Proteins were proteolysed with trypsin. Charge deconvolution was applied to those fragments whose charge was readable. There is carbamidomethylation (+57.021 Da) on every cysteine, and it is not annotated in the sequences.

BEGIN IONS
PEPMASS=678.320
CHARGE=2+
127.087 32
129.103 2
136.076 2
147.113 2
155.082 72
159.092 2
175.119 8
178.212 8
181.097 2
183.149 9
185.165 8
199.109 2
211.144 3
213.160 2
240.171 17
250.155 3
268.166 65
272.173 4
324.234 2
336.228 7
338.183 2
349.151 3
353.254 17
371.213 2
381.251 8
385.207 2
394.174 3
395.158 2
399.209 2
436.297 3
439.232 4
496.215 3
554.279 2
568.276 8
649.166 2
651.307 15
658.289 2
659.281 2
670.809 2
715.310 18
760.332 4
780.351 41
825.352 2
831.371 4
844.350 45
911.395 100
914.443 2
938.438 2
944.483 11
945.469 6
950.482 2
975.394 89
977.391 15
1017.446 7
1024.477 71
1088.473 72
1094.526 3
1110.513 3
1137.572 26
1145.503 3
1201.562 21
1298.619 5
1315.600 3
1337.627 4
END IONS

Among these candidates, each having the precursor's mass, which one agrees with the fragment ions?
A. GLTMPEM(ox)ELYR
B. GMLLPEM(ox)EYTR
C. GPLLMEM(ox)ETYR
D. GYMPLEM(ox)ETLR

Answer: C

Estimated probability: 99%
Explained peaks:
mz,ion
175.119,y1
338.183,y2
439.232,y3
568.276,y4
715.310,y5
844.350,y6
975.394,y7
1088.473,y8
1201.562,y9
1298.619,y10
155.082,b2
268.166,b3
381.251,b4
651.307,y5-CH4SO
349.151,y5-H2O++
780.351,y6-CH4SO
911.395,y7-CH4SO
1024.477,y8-CH4SO
250.155,b3-H2O
127.087,a2
240.171,a3
353.254,a4
183.149,PL-CO internal
211.144,PL internal
136.076,Imm-Y